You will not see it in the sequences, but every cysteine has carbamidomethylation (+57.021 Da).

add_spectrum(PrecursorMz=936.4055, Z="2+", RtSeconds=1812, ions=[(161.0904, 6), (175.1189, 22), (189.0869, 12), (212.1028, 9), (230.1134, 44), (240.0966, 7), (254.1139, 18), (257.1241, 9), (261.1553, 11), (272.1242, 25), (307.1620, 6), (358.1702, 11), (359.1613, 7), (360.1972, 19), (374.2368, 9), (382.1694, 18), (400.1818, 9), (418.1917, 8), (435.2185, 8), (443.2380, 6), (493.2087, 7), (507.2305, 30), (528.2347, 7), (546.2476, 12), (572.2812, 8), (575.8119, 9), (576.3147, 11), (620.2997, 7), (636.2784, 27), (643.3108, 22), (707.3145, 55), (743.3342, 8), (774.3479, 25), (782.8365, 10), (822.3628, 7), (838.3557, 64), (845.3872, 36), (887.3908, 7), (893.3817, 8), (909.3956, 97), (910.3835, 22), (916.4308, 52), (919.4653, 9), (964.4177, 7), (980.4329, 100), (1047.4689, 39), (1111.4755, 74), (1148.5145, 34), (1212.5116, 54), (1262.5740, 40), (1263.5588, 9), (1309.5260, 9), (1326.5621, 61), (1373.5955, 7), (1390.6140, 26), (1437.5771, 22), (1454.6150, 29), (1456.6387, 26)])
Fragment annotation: y1 = 175.1189, y3 = 360.1972, y4 = 507.2305, y5 = 636.2784, y6 = 707.3145, y7 = 838.3557, y8 = 909.3956, y9 = 980.4329, y10 = 1111.4755, y11 = 1212.5116, y12 = 1326.5621, y13 = 1454.6150, b2 = 189.0869, b4 = 418.1917, b5 = 546.2476, y4-CH4SO = 443.2380, y5-CH4SO = 572.2812, y9-CH4SO = 916.4308, y10-CH4SO = 1047.4689, y11-CH4SO = 1148.5145, y12-NH3 = 1309.5260, y13-CH4SO = 1390.6140, y13-NH3 = 1437.5771, y14-H2O 2+ = 782.8365, b3-H2O = 272.1242, b4-H2O = 400.1818, b5-H2O = 528.2347, b7-H2O = 743.3342, a2 = 161.0904, internal-TQ-H2O = 212.1028, internal-TQ = 230.1134, internal-QQ = 257.1241, internal-TQQ = 358.1702
First choice: STTQQNTMAAMAEM(ox)GQR [0.99]
Theoretical neutral mass: 1870.7972 Da | Precursor mass error: -0.4 ppm | Intensity explained: 75% | Observed mass: 1870.796 Da | Stretches of unproven order: S1-T2, T3-Q4, G15-Q16

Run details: Species: Frankia alni. Sample conditions: strain: ACN14a. The proteins were cleaved with trypsin. Acquired on Q Exactive HF.